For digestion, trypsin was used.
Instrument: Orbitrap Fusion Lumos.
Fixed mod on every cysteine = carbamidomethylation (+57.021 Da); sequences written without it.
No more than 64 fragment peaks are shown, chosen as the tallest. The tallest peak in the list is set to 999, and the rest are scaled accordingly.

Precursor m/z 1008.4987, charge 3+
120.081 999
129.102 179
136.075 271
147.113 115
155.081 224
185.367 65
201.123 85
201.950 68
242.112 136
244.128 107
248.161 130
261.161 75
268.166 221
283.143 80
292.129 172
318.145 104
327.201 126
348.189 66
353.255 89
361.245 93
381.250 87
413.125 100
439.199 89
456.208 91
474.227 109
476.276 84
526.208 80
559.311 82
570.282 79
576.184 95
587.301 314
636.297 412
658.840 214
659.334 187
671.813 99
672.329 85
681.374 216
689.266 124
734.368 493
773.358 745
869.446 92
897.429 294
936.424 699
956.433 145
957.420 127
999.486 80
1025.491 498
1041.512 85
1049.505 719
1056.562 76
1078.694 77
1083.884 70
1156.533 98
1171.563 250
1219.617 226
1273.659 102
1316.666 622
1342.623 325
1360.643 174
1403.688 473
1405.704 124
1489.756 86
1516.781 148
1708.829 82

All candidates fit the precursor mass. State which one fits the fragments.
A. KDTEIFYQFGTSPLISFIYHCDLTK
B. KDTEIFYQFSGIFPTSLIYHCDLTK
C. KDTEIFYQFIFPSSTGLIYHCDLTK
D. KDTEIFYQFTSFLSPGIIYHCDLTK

Selected: D, KDTEIFYQFTSFLSPGIIYHCDLTK. b and y ions matched in the spectrum: 14 for A, 14 for B, 15 for C and 20 for D.

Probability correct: 99%
Assigned peaks: 120.081 immonium F | 129.102 y1-H2O | 136.075 immonium Y | 147.113 y1 | 155.081 int. PG | 201.123 int. LS | 242.112 int. SPG | 244.128 b2 | 248.161 y2 | 261.161 int. IF | 268.166 int. PGI | 292.129 int. YQ | 348.189 int. SFL | 361.245 y3 | 381.250 int. PGII | 413.125 int. HCD | 439.199 int. FYQ | 456.208 b4-H2O | 474.227 b4 | 476.276 y4 | 526.208 int. HCDL | 559.311 a5 | 570.282 b5-NH3 | 576.184 int. YHCD | 587.301 b5 | 636.297 y5 | 658.840 y11²⁺ | 671.813 b11-H2O²⁺ | 681.374 int. PGIIYH | 734.368 b6 | 773.358 y6 | 897.429 b7 | 936.424 y7 | 1025.491 b8 | 1049.505 y8 | 1219.617 y10 | 1316.666 y11 | 1342.623 b11-H2O | 1360.643 b11 | 1403.688 y12 | 1516.781 y13